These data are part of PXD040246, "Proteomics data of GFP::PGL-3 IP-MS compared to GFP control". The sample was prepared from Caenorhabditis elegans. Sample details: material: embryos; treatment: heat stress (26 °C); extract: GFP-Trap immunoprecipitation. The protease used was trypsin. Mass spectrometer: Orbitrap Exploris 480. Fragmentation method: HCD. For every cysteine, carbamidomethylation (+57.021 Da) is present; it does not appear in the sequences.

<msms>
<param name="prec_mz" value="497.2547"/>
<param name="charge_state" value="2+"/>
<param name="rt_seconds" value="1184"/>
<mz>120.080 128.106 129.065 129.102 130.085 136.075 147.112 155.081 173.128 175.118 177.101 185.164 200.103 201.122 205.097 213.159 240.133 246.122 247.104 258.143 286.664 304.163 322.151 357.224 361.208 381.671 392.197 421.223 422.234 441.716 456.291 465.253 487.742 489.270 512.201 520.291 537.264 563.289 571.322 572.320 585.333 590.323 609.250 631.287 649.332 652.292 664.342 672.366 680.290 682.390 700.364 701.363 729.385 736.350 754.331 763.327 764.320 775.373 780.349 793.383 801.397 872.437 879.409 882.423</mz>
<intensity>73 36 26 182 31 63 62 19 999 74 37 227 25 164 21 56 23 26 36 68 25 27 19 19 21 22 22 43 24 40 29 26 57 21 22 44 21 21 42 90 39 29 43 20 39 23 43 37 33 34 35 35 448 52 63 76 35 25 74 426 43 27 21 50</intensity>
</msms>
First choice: SIGSEVVM(ox)R (very high, 99%)
Modified residues: oxidation on M8
Error: -1.2 ppm
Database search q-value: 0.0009
From protein: SH3 domain-containing protein (cdap-2, Q6A573)
Measured neutral mass: 992.495 Da
Order taken from the database: S1-I2
Fragment matches:
mz,ion
175.118,y1
322.151,y2
421.223,y3
520.291,y4
649.332,y5
793.383,y7
201.122,b2
258.143,b3
357.224,y3-CH4SO
456.291,y4-CH4SO
585.333,y5-CH4SO
672.366,y6-CH4SO
729.385,y7-CH4SO
775.373,y7-H2O
240.133,b3-H2O
173.128,a2
465.253,p-CH4SO²⁺